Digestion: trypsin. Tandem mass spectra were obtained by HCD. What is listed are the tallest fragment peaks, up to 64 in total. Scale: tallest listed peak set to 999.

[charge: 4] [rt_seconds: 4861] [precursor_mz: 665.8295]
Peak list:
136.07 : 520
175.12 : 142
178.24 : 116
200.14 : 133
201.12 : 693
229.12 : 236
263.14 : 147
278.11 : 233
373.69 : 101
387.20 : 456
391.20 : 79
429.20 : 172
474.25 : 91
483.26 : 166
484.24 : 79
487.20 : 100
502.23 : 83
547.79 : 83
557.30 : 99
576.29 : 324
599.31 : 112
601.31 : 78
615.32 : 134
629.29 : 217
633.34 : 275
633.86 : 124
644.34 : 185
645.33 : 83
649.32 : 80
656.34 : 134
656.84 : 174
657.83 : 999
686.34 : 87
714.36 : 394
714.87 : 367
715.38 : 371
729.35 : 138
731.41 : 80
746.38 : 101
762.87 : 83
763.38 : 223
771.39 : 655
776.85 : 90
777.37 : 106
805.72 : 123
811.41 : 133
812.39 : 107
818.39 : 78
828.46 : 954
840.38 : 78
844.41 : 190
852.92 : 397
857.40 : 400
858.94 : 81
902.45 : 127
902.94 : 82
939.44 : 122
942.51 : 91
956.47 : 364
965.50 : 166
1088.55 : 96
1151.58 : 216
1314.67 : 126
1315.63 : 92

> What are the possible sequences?
DIEKNEQVYNIYGEHPNSELLR, very high, 99%

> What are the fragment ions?
| m/z | ion |
|---|---|
| 136.07 | immonium Y |
| 175.12 | y1 |
| 201.12 | a2 |
| 229.12 | b2 |
| 263.14 | int VY |
| 278.11 | int YN |
| 391.20 | int QVY |
| 429.20 | b7++ |
| 483.26 | y8++ |
| 487.20 | int YGEH |
| 547.79 | y9++ |
| 576.29 | y10++ |
| 649.32 | y11-NH3++ |
| 657.83 | y11++ |
| 714.36 | y12++ |
| 729.35 | b6 |
| 731.41 | y6 |
| 762.87 | y13-NH3++ |
| 771.39 | y13++ |
| 811.41 | y20+++ |
| 828.46 | y7 |
| 840.38 | b7-NH3 |
| 844.41 | y14-NH3++ |
| 852.92 | y14++ |
| 857.40 | b7 |
| 902.45 | y15++ |
| 939.44 | b8-NH3 |
| 956.47 | b8 |
| 965.50 | y8 |
| 1151.58 | y10 |

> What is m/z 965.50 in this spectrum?
The peak at m/z 965.50 is y8: the last 8 residues (HPNSELLR), charge 1+.